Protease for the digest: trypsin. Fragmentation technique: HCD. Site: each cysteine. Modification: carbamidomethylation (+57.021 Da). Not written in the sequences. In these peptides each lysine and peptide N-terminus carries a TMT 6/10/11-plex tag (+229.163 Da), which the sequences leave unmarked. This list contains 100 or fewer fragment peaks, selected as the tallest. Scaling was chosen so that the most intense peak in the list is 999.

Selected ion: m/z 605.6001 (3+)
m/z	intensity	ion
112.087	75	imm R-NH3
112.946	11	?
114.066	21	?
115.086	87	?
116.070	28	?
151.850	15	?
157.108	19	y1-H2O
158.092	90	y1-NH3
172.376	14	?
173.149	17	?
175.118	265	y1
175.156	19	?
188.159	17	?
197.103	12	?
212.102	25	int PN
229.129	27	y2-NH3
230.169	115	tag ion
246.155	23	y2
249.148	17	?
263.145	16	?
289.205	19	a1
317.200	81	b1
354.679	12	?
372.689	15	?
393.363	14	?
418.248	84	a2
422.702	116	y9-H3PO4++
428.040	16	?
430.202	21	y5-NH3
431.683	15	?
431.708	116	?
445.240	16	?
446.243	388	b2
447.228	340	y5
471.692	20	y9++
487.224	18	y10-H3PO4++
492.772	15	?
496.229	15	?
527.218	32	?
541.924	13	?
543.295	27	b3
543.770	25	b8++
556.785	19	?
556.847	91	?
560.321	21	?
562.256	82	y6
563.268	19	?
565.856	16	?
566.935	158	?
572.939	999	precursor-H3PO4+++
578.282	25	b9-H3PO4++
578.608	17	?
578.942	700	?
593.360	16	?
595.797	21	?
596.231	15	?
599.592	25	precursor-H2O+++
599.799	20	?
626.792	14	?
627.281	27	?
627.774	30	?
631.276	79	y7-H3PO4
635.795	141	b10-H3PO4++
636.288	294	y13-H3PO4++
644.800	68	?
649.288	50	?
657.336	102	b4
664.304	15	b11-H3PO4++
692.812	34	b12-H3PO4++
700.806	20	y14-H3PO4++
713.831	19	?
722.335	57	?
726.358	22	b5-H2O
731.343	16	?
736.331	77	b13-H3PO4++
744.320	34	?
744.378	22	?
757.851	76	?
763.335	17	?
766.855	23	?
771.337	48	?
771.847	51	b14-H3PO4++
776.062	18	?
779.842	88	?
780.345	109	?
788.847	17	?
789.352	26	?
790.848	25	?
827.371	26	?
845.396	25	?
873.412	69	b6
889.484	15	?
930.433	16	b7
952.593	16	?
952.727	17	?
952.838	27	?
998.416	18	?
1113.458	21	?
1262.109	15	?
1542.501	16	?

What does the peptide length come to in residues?
Length: 15 residues.

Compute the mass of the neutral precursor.
Take the m/z, subtract 1.00728, multiply what remains by 3, and you get 1813.778 Da.

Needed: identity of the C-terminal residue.
R, arginine.

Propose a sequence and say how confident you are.
SEPNSEGRS[Phospho]DGGSAR
Est. probability: 99%

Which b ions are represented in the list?
b1, b2, b3, b4, b6, b7 and b8.

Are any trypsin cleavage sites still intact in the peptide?
1 in total, after R8.

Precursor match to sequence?
m/z calculated: 605.6004. Resulting error: -0.6 ppm.